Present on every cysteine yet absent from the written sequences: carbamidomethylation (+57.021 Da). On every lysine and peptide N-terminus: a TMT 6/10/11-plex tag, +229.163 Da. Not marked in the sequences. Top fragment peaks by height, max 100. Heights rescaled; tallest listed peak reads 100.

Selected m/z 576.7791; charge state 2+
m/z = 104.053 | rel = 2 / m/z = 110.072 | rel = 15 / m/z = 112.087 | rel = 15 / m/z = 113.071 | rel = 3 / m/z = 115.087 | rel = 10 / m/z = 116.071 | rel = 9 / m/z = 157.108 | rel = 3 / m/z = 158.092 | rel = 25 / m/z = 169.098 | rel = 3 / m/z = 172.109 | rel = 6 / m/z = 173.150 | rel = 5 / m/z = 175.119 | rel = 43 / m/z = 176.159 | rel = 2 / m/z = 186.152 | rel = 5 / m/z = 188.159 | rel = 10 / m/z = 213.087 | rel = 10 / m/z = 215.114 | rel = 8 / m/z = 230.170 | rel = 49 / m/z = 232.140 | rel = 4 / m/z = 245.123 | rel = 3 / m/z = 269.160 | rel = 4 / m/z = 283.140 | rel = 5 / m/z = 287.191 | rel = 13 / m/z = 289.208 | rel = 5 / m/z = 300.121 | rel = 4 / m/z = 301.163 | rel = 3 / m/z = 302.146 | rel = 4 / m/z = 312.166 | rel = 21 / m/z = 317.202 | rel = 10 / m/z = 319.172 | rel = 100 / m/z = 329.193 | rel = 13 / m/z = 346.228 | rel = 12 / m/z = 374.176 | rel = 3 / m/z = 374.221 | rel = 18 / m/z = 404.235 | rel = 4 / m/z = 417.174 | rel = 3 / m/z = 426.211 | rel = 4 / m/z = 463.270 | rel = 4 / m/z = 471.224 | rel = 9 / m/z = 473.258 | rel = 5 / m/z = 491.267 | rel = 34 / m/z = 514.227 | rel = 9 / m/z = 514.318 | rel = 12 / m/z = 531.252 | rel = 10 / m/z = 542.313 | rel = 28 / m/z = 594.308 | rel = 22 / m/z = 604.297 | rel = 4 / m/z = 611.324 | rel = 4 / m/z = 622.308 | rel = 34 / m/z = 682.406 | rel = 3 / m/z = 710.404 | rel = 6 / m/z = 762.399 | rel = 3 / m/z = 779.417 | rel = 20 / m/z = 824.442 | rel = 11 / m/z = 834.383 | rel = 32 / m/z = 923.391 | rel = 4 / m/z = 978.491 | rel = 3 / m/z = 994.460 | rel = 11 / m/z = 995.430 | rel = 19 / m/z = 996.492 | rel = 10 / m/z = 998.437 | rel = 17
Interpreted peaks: 175.12 y1 +R, 232.14 y2 +G, 319.17 y3 +S, 531.25 y5 +PD, 317.20 b1 +S, 404.24 b2 +S, 491.27 b3 +S, 622.31 b4 +M, 834.38 b6 +PD, 157.11 y1-H2O, 158.09 y1-NH3, 215.11 y2-NH3, 301.16 y3-H2O, 302.15 y3-NH3, 417.17 y4-NH3, 514.23 y5-NH3, 473.26 b3-H2O, 604.30 b4-H2O, 289.21 a1, 463.27 a3, 594.31 a4, 213.09 internal PD, 300.12 internal PDS, 104.05 imm M, 112.09 imm R-NH3, 230.17 whole tag
Leading candidate: SSSMPDSGR
Est. probability: 0.99
Mods: only the fixed ones; Formula: C42[13C]4H78N13[15N]O18S; Mass error: -0.6 ppm; Intensity explained: 58%; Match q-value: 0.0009; Residues whose order the peaks leave open: P5-D6

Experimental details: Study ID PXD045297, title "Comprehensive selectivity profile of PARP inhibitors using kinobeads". The sample under study is from Homo sapiens. Kinobeads competition pull-down with PARP inhibitors (olaparib, talazoparib, niraparib) in a lysate mix of human cell lines and placenta, in a 9-point dose-response with TMT quantification. The aim is to find kinase off-targets of each inhibitor. Conditions of this sample: material: lysate mix of HEK293, K-562, HepG2 cells and placenta; method: kinobeads pull-down, TMT labelled. The sample was digested using trypsin.